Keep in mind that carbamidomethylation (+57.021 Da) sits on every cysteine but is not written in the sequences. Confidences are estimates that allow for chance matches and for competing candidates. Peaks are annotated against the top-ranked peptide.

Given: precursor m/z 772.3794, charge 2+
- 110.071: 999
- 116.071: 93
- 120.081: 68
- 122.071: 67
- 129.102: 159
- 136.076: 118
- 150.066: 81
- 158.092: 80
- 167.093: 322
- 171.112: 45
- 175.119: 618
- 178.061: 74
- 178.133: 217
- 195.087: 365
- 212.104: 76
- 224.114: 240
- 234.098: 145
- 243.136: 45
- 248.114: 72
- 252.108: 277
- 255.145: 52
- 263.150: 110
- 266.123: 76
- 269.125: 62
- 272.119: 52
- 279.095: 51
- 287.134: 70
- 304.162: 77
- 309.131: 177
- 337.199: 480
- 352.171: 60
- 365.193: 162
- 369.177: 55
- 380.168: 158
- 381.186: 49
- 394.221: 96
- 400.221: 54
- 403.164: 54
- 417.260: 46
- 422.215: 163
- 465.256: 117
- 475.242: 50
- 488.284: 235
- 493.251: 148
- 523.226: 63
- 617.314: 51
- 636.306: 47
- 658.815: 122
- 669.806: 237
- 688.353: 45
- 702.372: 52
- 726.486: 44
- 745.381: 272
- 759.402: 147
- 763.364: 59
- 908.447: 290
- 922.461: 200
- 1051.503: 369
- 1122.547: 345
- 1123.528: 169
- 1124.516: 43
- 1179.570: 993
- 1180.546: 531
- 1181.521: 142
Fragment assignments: 175.12: y1 +R; 304.16: y2 +E; 488.28: y4 +AL; 745.38: y7 +GAE; 908.45: y8 +Y; 1051.50: y9 +E(+14.02); 1122.55: y10 +A; 1179.57: y11 +G; 658.82: y12++ +H; 171.11: b2 +IG; 365.19: b4 +GH; 422.22: b5 +G; 493.25: b6 +A; 636.31: b7 +E(+14.02); 158.09: y1-NH3; 287.13: y2-NH3; 400.22: y3-NH3; 475.24: b6-H2O; 337.20: a4; 394.22: a5; 465.26: a6; 763.36: prec-H2O++; 167.09: GH-CO internal; 195.09: GH internal; 243.14: LE internal; 252.11: GGH internal; 266.12: HGA internal; 309.13: GGHG internal; 110.07: H immonium; 136.08: Y immonium
Candidate peptides:
1. IGGHGAE(+14.02)YGAEALER: highly likely
Modifications: methylation on E7 | Elemental formula: C66H102N20O23 | Monoisotopic mass: 1542.7427 Da | Precursor error: +1.0 ppm | Share of listed intensity explained: 66% | Bond coverage: 10 of 14 | Precursor neutral mass: 1542.744 Da

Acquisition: The sample derives from Mus musculus. Sample conditions: strain: C57BL/6J; material: retina; extract: global proteome (no glycan enrichment). Proteolysis was carried out with trypsin. Acquisition details: instrument LTQ Orbitrap Velos, fragmentation HCD.